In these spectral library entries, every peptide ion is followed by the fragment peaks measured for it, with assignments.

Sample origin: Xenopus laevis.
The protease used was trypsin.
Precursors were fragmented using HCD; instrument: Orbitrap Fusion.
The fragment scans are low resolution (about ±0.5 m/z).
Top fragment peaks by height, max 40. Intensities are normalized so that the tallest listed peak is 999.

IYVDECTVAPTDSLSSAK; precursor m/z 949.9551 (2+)
129.08/433 y1-18;
135.95/297 Imm-Y;
146.97/205 y1;
215.14/139;
234.14/152;
244.14/125;
249.09/310 a2;
277.12/344 b2;
312.25/142;
392.16/188 y4;
546.65/127;
569.22/181;
586.54/124;
587.97/165;
607.17/127;
687.89/146;
707.17/126 y7;
734.99/125;
741.28/133;
800.27/199;
802.98/279 y16-18^2+;
816.24/167;
838.43/132;
851.59/212;
886.54/132;
905.37/859 y9;
906.63/245;
976.42/999 y10;
977.35/463 y10 M+1;
1016.34/166;
1075.40/272 y11;
1098.92/202;
1154.49/132;
1159.48/131 y12-17;
1169.90/220;
1176.47/226 y12;
1177.29/140 y12 M+1;
1210.39/163;
1279.44/231 y13;
1523.74/162 y15
Probability correct: 99%

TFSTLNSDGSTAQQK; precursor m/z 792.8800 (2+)
129.16/269;
136.01/181;
221.02/999 a2;
249.05/392 b2;
250.07/135;
258.05/126 y2-17;
313.07/554;
314.09/121;
336.14/130 b3;
385.20/177 y3-18;
386.09/266 y3-17;
409.23/211;
410.32/158;
419.02/329 b4-18;
427.35/151;
474.24/155 y4;
514.28/230;
531.96/171;
590.30/308;
591.11/225;
662.76/149;
671.22/130;
677.28/256;
678.29/147;
719.29/337 y7;
744.25/252;
774.21/848;
775.29/518;
835.41/154;
921.37/331 y9;
922.30/176 y9 M+1;
1018.38/168 y10-17;
1035.30/742 y10;
1036.36/363 y10 M+1;
1148.39/321 y11;
1149.36/109 y11 M+1;
1250.46/133;
1300.49/115;
1336.50/181 y13;
1337.56/128 y13 M+1
Probability correct: 99%